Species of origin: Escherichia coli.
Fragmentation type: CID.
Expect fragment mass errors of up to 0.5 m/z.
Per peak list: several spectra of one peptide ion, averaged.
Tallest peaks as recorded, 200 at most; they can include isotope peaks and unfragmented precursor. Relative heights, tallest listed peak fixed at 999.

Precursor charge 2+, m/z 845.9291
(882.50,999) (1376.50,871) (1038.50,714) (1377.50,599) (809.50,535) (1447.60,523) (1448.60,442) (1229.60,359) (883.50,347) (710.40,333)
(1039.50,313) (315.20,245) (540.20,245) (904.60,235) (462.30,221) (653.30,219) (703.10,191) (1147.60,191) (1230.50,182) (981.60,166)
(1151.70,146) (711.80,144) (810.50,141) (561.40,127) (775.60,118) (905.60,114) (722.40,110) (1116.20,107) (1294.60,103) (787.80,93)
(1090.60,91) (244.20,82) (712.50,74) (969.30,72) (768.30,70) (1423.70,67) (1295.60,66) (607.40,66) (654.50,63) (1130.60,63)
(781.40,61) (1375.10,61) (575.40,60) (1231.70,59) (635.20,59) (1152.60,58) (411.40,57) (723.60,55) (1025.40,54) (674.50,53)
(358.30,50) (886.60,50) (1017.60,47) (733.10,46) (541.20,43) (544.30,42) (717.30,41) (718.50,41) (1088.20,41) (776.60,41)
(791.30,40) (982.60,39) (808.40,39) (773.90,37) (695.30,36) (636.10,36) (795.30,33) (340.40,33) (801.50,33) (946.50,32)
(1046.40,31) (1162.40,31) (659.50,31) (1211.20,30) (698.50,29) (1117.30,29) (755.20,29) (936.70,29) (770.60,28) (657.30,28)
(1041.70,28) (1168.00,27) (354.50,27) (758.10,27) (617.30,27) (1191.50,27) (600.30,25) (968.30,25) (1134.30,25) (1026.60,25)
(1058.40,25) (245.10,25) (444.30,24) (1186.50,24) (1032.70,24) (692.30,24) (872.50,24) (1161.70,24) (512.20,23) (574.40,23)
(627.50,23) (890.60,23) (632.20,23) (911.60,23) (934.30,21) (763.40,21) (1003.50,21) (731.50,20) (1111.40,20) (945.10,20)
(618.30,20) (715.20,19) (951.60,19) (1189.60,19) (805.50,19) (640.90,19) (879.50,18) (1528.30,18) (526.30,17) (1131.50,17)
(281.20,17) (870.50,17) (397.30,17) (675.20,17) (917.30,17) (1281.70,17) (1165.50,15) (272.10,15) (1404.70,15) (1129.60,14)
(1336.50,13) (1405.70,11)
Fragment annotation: [(244.20, "y2"), (315.20, "y3"), (444.30, "y4-H2O"), (462.30, "y4"), (512.20, "a5"), (540.20, "b5"), (541.20, "b5 13C"), (575.40, "y5"), (635.20, "b6-H2O"), (653.30, "b6"), (692.30, "b7-H2O"), (710.40, "b7"), (722.40, "y6"), (723.60, "y6 13C"), (809.50, "b8"), (810.50, "b8 13C"), (882.50, "y7"), (883.50, "y7 13C"), (969.30, "b9"), (981.60, "y8"), (982.60, "y8 13C"), (1038.50, "y9"), (1039.50, "y9 13C"), (1151.70, "y10"), (1152.60, "y10 13C"), (1229.60, "b11"), (1230.50, "b11 13C"), (1376.50, "b12"), (1377.50, "b12 13C"), (1447.60, "b13"), (1448.60, "b13 13C")]
Putative peptide: Q[-17.0265]ALDELGVC[+57.0215]FLFAPK - 99%
Modified residues: cyclisation to pyroglutamate on Q1 and carbamidomethylation on C9 | Monoisotopic mass: 1689.8436 Da | Intensity explained: 65%